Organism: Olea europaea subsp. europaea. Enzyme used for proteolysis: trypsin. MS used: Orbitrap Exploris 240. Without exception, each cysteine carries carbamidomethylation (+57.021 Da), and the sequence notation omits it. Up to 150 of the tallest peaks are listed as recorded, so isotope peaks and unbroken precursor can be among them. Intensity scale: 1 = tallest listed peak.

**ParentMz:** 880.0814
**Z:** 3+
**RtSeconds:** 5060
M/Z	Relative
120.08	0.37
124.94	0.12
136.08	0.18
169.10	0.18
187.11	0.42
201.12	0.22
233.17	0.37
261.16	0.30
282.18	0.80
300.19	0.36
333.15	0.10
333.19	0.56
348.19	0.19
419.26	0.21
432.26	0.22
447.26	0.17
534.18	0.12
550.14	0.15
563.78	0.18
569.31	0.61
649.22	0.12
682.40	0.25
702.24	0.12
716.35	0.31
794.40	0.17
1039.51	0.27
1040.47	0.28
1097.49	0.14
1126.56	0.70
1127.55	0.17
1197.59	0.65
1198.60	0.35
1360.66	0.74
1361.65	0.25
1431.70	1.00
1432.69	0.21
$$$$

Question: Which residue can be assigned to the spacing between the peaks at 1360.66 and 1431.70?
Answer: The gap is 71.04, which matches alanine (A), residue mass 71.04.

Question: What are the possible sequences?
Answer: VSLFIDNM[Oxidation]DGVAYASNNEIHVSAR
Probability: 90%

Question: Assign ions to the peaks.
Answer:
m/z 1431.70: y13
m/z 282.18: b3-H2O
m/z 1360.66: y12
m/z 1126.56: y10
m/z 1197.59: y11
m/z 569.31: y5
m/z 333.19: y3
m/z 187.11: b2
m/z 233.17: internal-LF-CO
m/z 120.08: immonium F
m/z 300.19: b3
m/z 1198.60: y11 M+1
m/z 716.35: y13(2+)
m/z 261.16: internal-LF
m/z 682.40: y6
m/z 432.26: y4
m/z 201.12: internal-SL
m/z 1432.69: y13 M+1
m/z 419.26: a4
m/z 348.19: internal-SLF
m/z 136.08: immonium Y
m/z 169.10: b2-H2O
m/z 563.78: y10(2+)
m/z 1127.55: y10 M+1
m/z 794.40: y15(2+)
m/z 447.26: b4

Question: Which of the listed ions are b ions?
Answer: b2, b3 and b4.